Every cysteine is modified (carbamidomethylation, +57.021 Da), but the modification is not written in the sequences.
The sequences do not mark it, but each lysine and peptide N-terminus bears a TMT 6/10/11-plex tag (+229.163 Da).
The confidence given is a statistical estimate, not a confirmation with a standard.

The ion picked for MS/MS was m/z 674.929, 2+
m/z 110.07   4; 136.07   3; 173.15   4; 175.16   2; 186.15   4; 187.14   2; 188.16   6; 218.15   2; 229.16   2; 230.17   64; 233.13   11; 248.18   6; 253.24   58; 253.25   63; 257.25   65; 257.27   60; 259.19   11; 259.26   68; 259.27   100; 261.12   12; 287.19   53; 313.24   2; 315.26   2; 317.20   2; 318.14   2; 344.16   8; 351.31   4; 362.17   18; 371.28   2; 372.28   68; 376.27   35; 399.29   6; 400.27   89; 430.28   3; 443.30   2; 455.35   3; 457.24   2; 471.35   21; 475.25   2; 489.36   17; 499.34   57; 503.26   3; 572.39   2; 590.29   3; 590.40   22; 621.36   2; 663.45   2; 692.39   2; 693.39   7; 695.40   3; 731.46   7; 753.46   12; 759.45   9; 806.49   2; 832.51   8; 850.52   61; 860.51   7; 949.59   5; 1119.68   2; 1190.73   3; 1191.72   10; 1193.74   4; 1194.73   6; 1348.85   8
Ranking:
#1 GIVPYTIK (secure)
Modifications: only the fixed ones; Formula: C59[13C]8H111N11[15N]2O15; Calculated mass: 1347.8532 Da; Explained intensity: 54%; Backbone bonds with an ion: 7 of 7; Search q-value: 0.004; Protein: Metalloendopeptidase (MGAL_10B063362, A0A8B6FLJ4); Position in protein: 152-159; Organism: Mytilus galloprovincialis; Peptide ends: one end was not made by the enzyme
Explained peaks: 136.07 immonium Y, 230.17 tag ion, 233.13 int(PY-CO), 259.19 a1, 261.12 int(PY), 287.19 b1, 344.16 int(PYT-H2O), 362.17 int(PYT), 372.28 a2, 376.27 y1, 400.27 b2, 471.35 a3, 475.25 int(PYTI), 489.36 y2, 499.34 b3, 572.39 y3-H2O, 590.40 y3, 731.46 a5, 753.46 y4, 759.45 b5, 832.51 y5-H2O, 850.52 y5, 860.51 b6, 949.59 y6, 1348.85 parent

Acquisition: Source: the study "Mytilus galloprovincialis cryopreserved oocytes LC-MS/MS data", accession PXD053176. The sample is from Mytilus galloprovincialis. The sample: material: oocytes; multiplexed conditions: seawater control, DMSO 1.5 M, ethylene glycol 1.5 M, each cryoprotectant with flash freezing or monitored slow freezing; fraction: 7. The protein sample was treated with trypsin for digestion. The mass spectrometer used for acquisition was LTQ Orbitrap Elite.